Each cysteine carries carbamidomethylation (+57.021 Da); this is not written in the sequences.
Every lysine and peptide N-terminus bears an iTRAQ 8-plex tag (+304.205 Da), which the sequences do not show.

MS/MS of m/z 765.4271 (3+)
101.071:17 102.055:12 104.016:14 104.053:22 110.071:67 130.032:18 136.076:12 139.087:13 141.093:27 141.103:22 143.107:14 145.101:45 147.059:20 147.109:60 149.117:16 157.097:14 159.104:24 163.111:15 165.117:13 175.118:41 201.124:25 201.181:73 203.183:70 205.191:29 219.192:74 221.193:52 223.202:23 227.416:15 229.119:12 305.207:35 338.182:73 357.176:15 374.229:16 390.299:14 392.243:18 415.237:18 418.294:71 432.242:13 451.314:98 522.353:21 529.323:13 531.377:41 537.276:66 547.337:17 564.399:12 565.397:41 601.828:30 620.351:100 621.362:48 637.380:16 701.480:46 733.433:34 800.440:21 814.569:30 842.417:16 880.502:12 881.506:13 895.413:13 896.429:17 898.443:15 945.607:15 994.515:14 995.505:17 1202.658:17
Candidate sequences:
  LILGLMM(+15.99)PPAHYDAK [95%]
Chemical formula: C91[13C]14H172N24[15N]2O26S2
Monoisotopic mass: 2293.2788 Da
Matched intensity: 33%
Bonds covered: 10 of 14
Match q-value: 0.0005
Peak identities: {"620.351": "y3-17", "451.314": "y1", "418.294": "b1", "110.071": "H immonium", "701.480": "b4", "531.377": "b2", "601.828": "y8^2+", "814.569": "b5", "104.053": "M immonium", "800.440": "y4", "522.353": "y2", "415.237": "int(LGLM)", "1202.658": "y8", "637.380": "y3", "945.607": "b6", "390.299": "a1", "136.076": "Y immonium"}

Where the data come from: The sample comes from Capra hircus. The sample: strain: Anhui white goat; material: ovary; itraq mix: prepubertal and pubertal ovaries. The protein sample was treated with trypsin for digestion. Spectrometer: Q Exactive HF.